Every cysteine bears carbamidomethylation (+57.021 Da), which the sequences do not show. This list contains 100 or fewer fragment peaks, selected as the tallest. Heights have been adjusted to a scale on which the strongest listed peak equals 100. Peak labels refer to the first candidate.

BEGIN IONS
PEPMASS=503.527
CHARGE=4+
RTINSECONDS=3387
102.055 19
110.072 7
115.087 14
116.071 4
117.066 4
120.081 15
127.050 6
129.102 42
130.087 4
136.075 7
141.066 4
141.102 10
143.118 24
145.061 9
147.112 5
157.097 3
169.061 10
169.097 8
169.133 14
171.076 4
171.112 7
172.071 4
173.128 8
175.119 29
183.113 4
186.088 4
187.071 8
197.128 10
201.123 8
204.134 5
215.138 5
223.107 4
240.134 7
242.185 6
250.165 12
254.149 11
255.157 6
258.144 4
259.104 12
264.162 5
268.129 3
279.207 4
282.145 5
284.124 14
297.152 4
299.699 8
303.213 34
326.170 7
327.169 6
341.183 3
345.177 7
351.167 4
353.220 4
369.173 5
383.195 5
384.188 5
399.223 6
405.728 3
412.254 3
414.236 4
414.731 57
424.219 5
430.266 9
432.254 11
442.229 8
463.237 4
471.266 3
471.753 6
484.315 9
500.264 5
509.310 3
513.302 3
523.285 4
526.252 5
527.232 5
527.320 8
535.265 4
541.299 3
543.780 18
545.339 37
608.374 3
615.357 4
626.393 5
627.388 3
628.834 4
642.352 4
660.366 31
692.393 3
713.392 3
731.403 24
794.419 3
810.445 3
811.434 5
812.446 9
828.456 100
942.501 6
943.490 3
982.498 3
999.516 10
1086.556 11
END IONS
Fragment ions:
y1 +R 175.119
y2 +K 303.213
y3 +E 432.254
y4 +L 545.339
y5 +D 660.366
y6 +A 731.403
y7 +P 828.456
y7^2 414.731
y8 +N 942.501
y8^2 471.753
y9 +G 999.516
y9^2 500.264
y10 +S 1086.556
y10^2 543.780
y12^2 +GL 628.834
b2 +LK 242.185
b4 +TS 430.266
b5 +P 527.320
b5^2 264.162
b6 +V 626.393
b8 +EG 812.446
y5-H2O 642.352
y6-H2O 713.392
y7-H2O 810.445
y7-NH3 811.434
y7-H2O^2 405.728
y8-NH3^2 463.237
y9-NH3 982.498
y10-NH3^2 535.265
b4-H2O 412.254
b5-H2O 509.310
b5-H2O^2 255.157
b6-H2O 608.374
int. SG-CO 117.066
int. SG-H2O 127.050
int. PA-CO 141.102
int. GL-CO 143.118
int. SG 145.061
int. EG-H2O 169.061
int. PA 169.097
int. PV-CO 169.133
int. GL 171.112
int. GN 172.071
int. LS-CO 173.128
int. LS-H2O 183.113
int. EG 187.071
int. PV 197.128
int. LS 201.123
int. EK-H2O 240.134
int. EK 258.144
int. SGN 259.104
int. PAD 284.124
int. PVE 326.170
int. PVEG 383.195
int. VEGL 399.223
int. KTSP 414.236
int. PADLE 526.252
imm E 102.055
Leading candidate: LKTSPVEGLSGNPADLEKR (0.98)
Modified residues: none | Calculated monoisotopic mass: 2010.0746 Da | Intensity explained: 72% | Cleavages seen: 16 of 18 | Taxon: Homo sapiens | Order not shown by the fragments: L1-K2, T3-S4

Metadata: The sample was prepared from Homo sapiens. Sample details: material: primary fibroblasts; treatment: untreated control; extract: cytoplasmic fraction; method: LC-MS/MS data-dependent, Q Exactive, label-free. The proteins were cleaved with trypsin. The data were collected using HCD fragmentation.